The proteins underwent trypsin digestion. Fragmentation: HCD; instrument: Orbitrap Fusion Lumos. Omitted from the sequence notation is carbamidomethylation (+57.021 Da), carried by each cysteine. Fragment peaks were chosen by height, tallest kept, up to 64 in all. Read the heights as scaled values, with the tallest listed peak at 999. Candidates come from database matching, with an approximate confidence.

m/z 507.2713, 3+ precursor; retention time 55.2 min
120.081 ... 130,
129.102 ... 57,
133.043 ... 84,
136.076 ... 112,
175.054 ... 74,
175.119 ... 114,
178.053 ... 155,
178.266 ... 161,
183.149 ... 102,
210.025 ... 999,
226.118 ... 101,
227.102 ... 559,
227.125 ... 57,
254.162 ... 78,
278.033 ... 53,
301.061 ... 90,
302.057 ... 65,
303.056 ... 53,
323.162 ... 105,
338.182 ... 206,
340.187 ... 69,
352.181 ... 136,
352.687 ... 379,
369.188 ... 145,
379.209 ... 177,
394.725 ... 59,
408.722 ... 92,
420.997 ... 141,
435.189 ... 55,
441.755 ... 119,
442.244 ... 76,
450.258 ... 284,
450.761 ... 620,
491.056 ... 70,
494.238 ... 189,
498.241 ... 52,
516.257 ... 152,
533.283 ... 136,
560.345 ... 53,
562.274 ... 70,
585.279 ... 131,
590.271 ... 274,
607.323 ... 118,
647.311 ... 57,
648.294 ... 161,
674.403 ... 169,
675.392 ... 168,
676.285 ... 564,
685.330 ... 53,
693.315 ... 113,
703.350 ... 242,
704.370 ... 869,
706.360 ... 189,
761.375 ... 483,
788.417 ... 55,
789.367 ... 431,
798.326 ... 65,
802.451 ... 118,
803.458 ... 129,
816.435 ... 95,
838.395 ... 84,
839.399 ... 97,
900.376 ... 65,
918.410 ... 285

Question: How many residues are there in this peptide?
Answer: Residues: 13.

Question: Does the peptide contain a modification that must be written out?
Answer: Nope.

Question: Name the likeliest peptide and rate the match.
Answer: LSHDHLLPLDFGR
Estimated probability: 0.99
Could also be: none found

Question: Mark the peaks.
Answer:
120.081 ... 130 imm F,
129.102 ... 57 unknown,
133.043 ... 84 unknown,
136.076 ... 112 unknown,
175.054 ... 74 unknown,
175.119 ... 114 y_1,
178.053 ... 155 unknown,
178.266 ... 161 unknown,
183.149 ... 102 unknown,
210.025 ... 999 unknown,
226.118 ... 101 unknown,
227.102 ... 559 unknown,
227.125 ... 57 unknown,
254.162 ... 78 unknown,
278.033 ... 53 unknown,
301.061 ... 90 unknown,
302.057 ... 65 unknown,
303.056 ... 53 unknown,
323.162 ... 105 unknown,
338.182 ... 206 b_3,
340.187 ... 69 unknown,
352.181 ... 136 b_6^2+,
352.687 ... 379 y_6^2+,
369.188 ... 145 unknown,
379.209 ... 177 y_3,
394.725 ... 59 unknown,
408.722 ... 92 b_7^2+,
420.997 ... 141 unknown,
435.189 ... 55 unknown,
441.755 ... 119 unknown,
442.244 ... 76 unknown,
450.258 ... 284 unknown,
450.761 ... 620 unknown,
491.056 ... 70 unknown,
494.238 ... 189 y_4,
498.241 ... 52 unknown,
516.257 ... 152 unknown,
533.283 ... 136 unknown,
560.345 ... 53 unknown,
562.274 ... 70 a_5,
585.279 ... 131 unknown,
590.271 ... 274 b_5,
607.323 ... 118 y_5,
647.311 ... 57 unknown,
648.294 ... 161 unknown,
674.403 ... 169 unknown,
675.392 ... 168 unknown,
676.285 ... 564 unknown,
685.330 ... 53 b_6-H2O,
693.315 ... 113 unknown,
703.350 ... 242 b_6,
704.370 ... 869 y_6,
706.360 ... 189 unknown,
761.375 ... 483 unknown,
788.417 ... 55 unknown,
789.367 ... 431 unknown,
798.326 ... 65 unknown,
802.451 ... 118 unknown,
803.458 ... 129 unknown,
816.435 ... 95 b_7,
838.395 ... 84 unknown,
839.399 ... 97 unknown,
900.376 ... 65 unknown,
918.410 ... 285 unknown

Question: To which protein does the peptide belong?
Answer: Transferrin receptor protein 2 (Tfr2, Q9JKX3), residues 628 to 640.

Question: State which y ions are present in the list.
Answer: y1, y3, y4, y5 and y6.

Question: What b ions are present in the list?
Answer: b3, b5, b6 and b7.